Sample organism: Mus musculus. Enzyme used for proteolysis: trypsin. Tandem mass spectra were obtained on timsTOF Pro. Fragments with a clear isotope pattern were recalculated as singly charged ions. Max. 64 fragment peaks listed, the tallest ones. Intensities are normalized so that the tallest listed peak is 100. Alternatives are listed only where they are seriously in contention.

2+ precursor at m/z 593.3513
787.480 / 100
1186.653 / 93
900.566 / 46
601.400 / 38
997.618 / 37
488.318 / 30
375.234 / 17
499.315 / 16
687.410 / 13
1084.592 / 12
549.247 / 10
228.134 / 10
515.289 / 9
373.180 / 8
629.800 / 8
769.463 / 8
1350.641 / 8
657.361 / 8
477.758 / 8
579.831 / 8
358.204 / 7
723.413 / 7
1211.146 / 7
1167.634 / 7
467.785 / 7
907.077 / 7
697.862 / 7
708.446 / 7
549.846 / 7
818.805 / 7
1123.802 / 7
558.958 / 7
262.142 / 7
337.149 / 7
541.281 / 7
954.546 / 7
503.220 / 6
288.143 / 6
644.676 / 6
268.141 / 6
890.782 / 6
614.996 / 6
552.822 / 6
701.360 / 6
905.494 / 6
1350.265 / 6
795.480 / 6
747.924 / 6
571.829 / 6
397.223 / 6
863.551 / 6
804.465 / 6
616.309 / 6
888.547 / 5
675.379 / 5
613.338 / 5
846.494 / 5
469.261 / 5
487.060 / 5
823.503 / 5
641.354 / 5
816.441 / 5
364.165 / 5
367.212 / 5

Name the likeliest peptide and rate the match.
{"STPLWLLLSR": "99%"}

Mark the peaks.
787.480 is y6+, 900.566 is y7+, 601.400 is y5+, 997.618 is y8+, 488.318 is y4+, 375.234 is y3+, 499.315 is y8++, 769.463 is y6-H2O+, 358.204 is y3-NH3+, 397.223 is int(PLW)

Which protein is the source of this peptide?
Pre-mRNA-processing factor 6 (Prpf6, Q91YR7), residues 742 to 751.